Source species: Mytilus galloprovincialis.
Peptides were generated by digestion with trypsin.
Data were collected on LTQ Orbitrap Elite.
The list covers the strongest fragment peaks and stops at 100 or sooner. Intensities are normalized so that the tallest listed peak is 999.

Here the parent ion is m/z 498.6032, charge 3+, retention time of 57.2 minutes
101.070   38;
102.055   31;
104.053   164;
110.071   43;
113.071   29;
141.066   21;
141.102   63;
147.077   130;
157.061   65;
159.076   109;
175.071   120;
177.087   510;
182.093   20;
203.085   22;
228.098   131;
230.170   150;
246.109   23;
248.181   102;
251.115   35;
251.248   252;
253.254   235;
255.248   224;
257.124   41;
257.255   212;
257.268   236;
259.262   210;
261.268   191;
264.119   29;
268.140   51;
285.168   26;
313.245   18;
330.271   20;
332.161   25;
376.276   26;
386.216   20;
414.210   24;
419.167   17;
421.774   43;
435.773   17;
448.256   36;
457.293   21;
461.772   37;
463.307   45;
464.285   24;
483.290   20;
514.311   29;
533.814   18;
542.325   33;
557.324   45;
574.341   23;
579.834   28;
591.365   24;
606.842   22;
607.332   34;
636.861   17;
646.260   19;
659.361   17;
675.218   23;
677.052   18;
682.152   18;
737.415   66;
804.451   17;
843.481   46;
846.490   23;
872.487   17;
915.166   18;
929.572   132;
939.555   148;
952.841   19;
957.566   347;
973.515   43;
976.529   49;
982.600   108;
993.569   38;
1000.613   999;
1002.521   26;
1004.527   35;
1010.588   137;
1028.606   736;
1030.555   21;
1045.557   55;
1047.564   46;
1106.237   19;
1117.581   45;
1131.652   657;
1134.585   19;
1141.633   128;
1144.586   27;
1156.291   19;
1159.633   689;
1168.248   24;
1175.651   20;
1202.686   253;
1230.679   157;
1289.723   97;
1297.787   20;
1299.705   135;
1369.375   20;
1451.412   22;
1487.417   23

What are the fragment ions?
177.087 → y2 +SA
264.119 → y3 +S
285.168 → b2 +QR
414.210 → b3 +E
435.773 → b5++ +K[+229.1629]V
957.566 → b6 +S
1028.606 → b7 +A
1159.633 → b8 +M
1230.679 → b9 +A
659.361 → b10++ +S
159.076 → y2-H2O
246.109 → y3-H2O
268.140 → b2-NH3
939.555 → b6-H2O
1010.588 → b7-H2O
1141.633 → b8-H2O
606.842 → b9-H2O++
607.332 → b9-NH3++
1299.705 → b10-H2O
101.070 → a1
386.216 → a3
929.572 → a6
1000.613 → a7
1131.652 → a8
1202.686 → a9
102.055 → imm E
104.053 → imm M
230.170 → whole tag

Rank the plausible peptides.
QREK[+229.1629]VSAMASSA [99%]

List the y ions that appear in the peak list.
y2 and y3.

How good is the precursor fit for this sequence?
Taking 498.6030 as the calculated m/z, the error equals +0.5 ppm.

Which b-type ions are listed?
b2, b3, b5, b6, b7, b8, b9 and b10.

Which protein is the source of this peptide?
ZP domain-containing protein (MGAL_10B089244, A0A8B6GJD2), residues 393 to 404.